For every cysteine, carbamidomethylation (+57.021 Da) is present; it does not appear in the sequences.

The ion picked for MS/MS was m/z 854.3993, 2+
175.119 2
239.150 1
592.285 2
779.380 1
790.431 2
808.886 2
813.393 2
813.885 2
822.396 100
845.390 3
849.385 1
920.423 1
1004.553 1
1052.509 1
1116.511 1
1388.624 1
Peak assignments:
mz,ion
175.12,y(1)
592.29,y(5)
849.39,y(8)
920.42,y(9)
1116.51,b(12)
1388.62,y(15)-CH4SO
239.15,b(2)-NH3
1052.51,b(12)-CH4SO
822.40,p-CH4SO 2+
845.39,p-H2O 2+
Candidate: VREGGAAM(+15.99)AAGESMAQR (prob. 0.90)
PTMs: oxidation on M8; Molecular formula: C66H114N24O25S2; Calculated monoisotopic mass: 1706.7828 Da; Matched intensity: 92%; Cleavages seen: 4 of 16; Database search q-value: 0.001; Species: Homo sapiens

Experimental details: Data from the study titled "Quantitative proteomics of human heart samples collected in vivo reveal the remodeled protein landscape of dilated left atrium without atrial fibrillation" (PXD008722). The origin of the sample is Homo sapiens. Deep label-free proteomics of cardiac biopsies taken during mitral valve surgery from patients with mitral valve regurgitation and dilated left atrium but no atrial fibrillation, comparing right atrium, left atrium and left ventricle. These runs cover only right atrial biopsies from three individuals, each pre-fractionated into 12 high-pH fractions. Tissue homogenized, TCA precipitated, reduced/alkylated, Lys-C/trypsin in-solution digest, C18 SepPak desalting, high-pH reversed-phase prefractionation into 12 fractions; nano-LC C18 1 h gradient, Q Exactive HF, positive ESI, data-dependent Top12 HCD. The sample: material: right atrium biopsy; clinical group: mitral valve regurgitation; fraction: 4. Proteolysis: trypsin. The peptide ions were fragmented by HCD.